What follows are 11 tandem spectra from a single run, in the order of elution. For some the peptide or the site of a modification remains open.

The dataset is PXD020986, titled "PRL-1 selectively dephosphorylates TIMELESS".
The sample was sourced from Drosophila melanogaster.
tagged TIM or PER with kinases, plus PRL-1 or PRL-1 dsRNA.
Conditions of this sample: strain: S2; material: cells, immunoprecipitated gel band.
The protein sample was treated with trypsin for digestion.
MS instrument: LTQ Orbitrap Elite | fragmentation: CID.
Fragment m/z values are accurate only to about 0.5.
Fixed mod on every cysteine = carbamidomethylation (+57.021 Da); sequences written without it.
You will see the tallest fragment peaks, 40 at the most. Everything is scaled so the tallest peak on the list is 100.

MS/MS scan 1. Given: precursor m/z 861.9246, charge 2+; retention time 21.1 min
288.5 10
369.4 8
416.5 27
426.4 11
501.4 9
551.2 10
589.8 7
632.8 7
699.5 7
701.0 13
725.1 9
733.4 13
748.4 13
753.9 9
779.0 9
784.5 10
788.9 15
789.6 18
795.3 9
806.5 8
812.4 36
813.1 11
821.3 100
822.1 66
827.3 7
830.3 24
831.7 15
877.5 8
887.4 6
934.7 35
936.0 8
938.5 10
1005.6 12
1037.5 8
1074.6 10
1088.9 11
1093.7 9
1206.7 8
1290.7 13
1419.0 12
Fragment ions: 416.5 = y3, 632.8 = y5, 733.4 = y6, 788.9 = b16^2+ or y16-H2O^2+, 789.6 = b8, 877.5 = y8, 934.7 = y9, 1005.6 = y10, 1074.6 = b12-NH3, 1206.7 = y13, 1290.7 = b14-NH3
Candidates:
1. QLQM(+15.99)GGSAGGSTTDIRK (almost certain, 99%)
Molecular formula: C68H119N23O27S; Precursor mass error: -1.2 ppm; Bonds covered: 7 of 16; Precursor neutral mass: 1721.835 Da

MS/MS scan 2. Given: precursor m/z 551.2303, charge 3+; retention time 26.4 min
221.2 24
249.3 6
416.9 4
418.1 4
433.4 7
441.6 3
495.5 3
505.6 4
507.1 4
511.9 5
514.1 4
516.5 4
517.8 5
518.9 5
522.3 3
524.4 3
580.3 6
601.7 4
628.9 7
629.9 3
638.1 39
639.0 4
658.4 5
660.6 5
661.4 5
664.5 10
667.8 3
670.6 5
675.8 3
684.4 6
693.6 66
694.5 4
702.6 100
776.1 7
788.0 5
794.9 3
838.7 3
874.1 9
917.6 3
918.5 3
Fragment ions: 221.2 = a2, 249.3 = b2, 433.4 = y4, 638.1 = y11^2+, 693.6 = y12-H2O^2+, 702.6 = y12^2+, 776.1 = y13^2+, 917.6 = y8
Candidates:
1. TFEYGHSSYM(+15.99)GSNR (almost certain, 99%)
Molecular formula: C70H98N20O25S; Precursor mass error: -2.5 ppm; Bonds covered: 5 of 13; Precursor neutral mass: 1650.669 Da

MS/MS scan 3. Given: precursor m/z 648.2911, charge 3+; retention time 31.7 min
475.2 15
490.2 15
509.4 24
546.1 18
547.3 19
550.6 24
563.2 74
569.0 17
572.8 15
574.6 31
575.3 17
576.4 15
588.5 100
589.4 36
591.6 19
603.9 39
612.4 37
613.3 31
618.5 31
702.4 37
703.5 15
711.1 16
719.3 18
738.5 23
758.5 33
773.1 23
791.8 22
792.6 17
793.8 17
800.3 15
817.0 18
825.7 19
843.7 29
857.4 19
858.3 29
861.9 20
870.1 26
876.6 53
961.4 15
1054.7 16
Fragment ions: 569.0 = b13-H2O^2+, 588.5 = y6, 589.4 = y6 M+1, 603.9 = y13^2+, 612.4 = b14-H2O^2+, 702.4 = y7, 703.5 = y7 M+1, 800.3 = y17^2+, 843.7 = y18^2+, 876.6 = y9
Candidates:
1. ADASSGFTDGSASSNPSGSLK (highly likely, 90%)
Molecular formula: C78H123N23O35; Precursor mass error: -1.9 ppm; Bonds covered: 6 of 20; Precursor neutral mass: 1941.851 Da

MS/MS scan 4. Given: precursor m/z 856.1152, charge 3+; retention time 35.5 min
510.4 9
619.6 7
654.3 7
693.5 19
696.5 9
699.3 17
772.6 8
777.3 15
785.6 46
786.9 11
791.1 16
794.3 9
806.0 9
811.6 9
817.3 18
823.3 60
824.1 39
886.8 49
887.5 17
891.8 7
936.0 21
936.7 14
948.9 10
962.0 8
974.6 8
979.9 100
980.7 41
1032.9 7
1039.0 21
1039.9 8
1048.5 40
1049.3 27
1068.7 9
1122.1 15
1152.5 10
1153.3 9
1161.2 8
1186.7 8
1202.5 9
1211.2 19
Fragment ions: 699.3 = y20^3+, 785.6 = y15^2+, 791.1 = y23^3+, 823.3 = y24^3+, 886.8 = y17^2+, 887.5 = b17^2+, 936.0 = y18^2+, 974.6 = b19^2+, 979.9 = y19^2+, 1039.0 = b20^2+ or y20-H2O^2+, 1048.5 = y20^2+, 1122.1 = y21^2+, 1161.2 = b23^2+
Candidates:
1. VPGAFHSVTTPAQVQRPSSQSASVK (highly likely, 90%)
Molecular formula: C111H180N34O36; Precursor mass error: -2.4 ppm; Bonds covered: 11 of 24; Precursor neutral mass: 2565.324 Da

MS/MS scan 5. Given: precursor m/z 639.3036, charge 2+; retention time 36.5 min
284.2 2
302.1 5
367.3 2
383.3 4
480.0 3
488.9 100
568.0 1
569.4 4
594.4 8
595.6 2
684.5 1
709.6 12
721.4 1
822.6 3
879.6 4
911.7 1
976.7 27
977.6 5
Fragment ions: 284.2 = b3-H2O, 302.1 = b3, 367.3 = y3, 480.0 = y10-H2O^2+, 488.9 = y10^2+, 569.4 = b6, 594.4 = y6, 684.5 = b7, 709.6 = y7, 822.6 = y8, 879.6 = y9, 976.7 = y10, 977.6 = y10 M+1
Candidates:
1. DGEPGLDGGIGYK (almost certain, 99%)
Molecular formula: C55H84N14O21; Precursor mass error: -0.7 ppm; Bonds covered: 6 of 12; Precursor neutral mass: 1276.593 Da

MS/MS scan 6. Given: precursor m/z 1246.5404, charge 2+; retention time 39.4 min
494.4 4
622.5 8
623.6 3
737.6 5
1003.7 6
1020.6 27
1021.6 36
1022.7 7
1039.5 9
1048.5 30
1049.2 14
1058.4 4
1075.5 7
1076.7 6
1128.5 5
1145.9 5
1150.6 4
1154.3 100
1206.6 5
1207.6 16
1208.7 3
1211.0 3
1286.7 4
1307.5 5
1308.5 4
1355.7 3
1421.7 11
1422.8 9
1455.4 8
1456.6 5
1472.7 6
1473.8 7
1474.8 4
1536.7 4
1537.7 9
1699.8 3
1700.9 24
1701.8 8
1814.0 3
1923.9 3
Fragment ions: 622.5 = y6, 623.6 = y6 M+1, 737.6 = y7, 1003.7 = y10-NH3, 1020.6 = y10, 1206.6 = y12, 1286.7 = b12, 1307.5 = y13, 1308.5 = y13 M+1, 1421.7 = y14, 1422.8 = y14 M+1, 1472.7 = b14, 1473.8 = b14 M+1, 1536.7 = y15, 1699.8 = y16, 1923.9 = y18-NH3
Candidates:
1. GEPNPGQIYDNTGEPGEDGYTGPK (highly likely, 90%)
Molecular formula: C106H154N28O42; Precursor mass error: -4.5 ppm; Bonds covered: 8 of 23; Precursor neutral mass: 2491.066 Da

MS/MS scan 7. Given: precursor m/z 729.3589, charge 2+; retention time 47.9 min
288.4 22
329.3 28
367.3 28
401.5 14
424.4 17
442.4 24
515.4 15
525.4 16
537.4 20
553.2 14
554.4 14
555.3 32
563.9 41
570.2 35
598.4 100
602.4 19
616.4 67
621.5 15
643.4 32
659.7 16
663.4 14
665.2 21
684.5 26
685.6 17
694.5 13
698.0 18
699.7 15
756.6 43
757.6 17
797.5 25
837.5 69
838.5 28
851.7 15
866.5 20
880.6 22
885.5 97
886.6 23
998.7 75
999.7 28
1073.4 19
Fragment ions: 367.3 = y3, 442.4 = b4-H2O, 555.3 = b5-H2O, 563.9 = y9^2+, 621.5 = y10^2+, 643.4 = y5, 665.2 = y11^2+, 756.6 = y6, 757.6 = y6 M+1, 797.5 = b7-H2O, 885.5 = y7, 886.6 = y7 M+1, 998.7 = y8, 999.7 = y8 M+1
Candidates:
1. ESDKLELFEGYK (almost certain, 99%)
Molecular formula: C66H100N14O23; Precursor mass error: -3.7 ppm; Bonds covered: 8 of 11; Precursor neutral mass: 1456.703 Da

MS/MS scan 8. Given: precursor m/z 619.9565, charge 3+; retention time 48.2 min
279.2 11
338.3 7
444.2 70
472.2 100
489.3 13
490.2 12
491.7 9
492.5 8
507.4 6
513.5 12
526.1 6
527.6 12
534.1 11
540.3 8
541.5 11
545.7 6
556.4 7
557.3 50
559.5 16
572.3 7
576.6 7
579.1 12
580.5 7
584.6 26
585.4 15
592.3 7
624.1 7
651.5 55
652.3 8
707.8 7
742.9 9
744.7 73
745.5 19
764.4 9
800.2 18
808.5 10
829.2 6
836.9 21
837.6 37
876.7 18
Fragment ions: 491.7 = y8^2+, 540.3 = b5-NH3, 541.5 = y9^2+, 557.3 = b5, 576.6 = b10^2+, 592.3 = y5, 651.5 = y11^2+, 744.7 = y12^2+, 808.5 = y13^2+, 836.9 = y14^2+
Candidates:
1. ANGQWGYVCDDKFGLK (almost certain, 99%)
Molecular formula: C83H120N22O25S; Precursor mass error: -2.1 ppm; Bonds covered: 8 of 15; Precursor neutral mass: 1856.848 Da

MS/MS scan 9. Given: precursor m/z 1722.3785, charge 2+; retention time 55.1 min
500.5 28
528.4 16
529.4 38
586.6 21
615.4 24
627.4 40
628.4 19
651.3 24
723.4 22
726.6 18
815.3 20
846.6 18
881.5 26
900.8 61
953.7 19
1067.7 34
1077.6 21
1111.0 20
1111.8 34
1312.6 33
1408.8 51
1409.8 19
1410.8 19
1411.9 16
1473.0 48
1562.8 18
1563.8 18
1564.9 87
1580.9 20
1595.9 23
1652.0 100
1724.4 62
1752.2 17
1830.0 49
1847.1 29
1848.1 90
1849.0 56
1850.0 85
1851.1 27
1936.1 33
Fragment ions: 528.4 = y5, 627.4 = y6, 628.4 = y6 M+1, 726.6 = y7, 881.5 = b10-H2O, 900.8 = y9, 953.7 = b11-NH3, 1111.0 = y11, 1408.8 = y14, 1409.8 = y14 M+1, 1580.9 = b18-NH3, 1847.1 = y19
Candidates:
1. GQSQTGGIGIAGVGNSNVPVGANPSNPISSVVGPQAR (about even, 50%)
2. QGSQTGGIGIAGVGNSNVPVGANPSNPISSVVGPQAR (less likely, 10%)
3. another sequence or form (about even, 40%)
Precursor neutral mass: 3442.742 Da

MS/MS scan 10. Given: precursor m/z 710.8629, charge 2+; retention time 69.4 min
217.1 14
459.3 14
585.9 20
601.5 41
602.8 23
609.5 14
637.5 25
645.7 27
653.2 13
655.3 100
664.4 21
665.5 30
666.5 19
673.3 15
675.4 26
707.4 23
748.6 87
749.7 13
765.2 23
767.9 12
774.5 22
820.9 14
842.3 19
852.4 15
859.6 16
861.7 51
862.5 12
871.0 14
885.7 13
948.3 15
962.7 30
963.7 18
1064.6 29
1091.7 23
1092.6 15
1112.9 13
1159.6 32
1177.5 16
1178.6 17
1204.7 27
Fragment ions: 217.1 = b2, 459.3 = b4, 601.5 = y5, 748.6 = y6, 749.7 = y6 M+1, 861.7 = y7, 862.5 = y7 M+1, 962.7 = y8, 963.7 = y8 M+1, 1064.6 = b9, 1091.7 = y9, 1092.6 = y9 M+1, 1159.6 = b10-H2O, 1204.7 = y10
Candidates:
1. SELETIFDELPK (almost certain, 99%)
Molecular formula: C64H101N13O23; Precursor mass error: -1.5 ppm; Bonds covered: 7 of 11; Precursor neutral mass: 1419.711 Da

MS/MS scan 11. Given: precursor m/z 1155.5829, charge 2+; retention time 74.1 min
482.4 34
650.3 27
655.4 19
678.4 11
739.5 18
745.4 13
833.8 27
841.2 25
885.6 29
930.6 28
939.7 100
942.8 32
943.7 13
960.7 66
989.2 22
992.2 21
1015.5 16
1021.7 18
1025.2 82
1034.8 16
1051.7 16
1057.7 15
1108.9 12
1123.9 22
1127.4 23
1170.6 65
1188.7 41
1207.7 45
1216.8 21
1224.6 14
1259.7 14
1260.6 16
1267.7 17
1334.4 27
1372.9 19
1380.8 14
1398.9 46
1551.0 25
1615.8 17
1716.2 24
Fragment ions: 482.4 = b4, 678.4 = b6-H2O, 960.7 = y8, 1034.8 = b9-NH3 or y18-H2O^2+, 1051.7 = b9, 1188.7 = y10, 1259.7 = y11, 1372.9 = y12
Candidates:
1. (-17.03)-QLQELTNQLADLQATNEELR (highly likely, 90%)
Molecular formula: C97H160N28O37; Precursor mass error: +0.6 ppm; Bonds covered: 5 of 19; Precursor neutral mass: 2309.151 Da